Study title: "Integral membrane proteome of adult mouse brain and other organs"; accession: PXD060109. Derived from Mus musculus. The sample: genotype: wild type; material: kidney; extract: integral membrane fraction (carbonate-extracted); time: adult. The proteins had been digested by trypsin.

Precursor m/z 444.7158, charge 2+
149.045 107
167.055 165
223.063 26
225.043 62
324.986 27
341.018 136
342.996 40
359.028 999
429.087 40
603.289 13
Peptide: EGVTAM[Oxidation]HK
Chance of being right: 60%
Observed mass: 887.417 Da
Ion assignments:
m/z 603.289: y5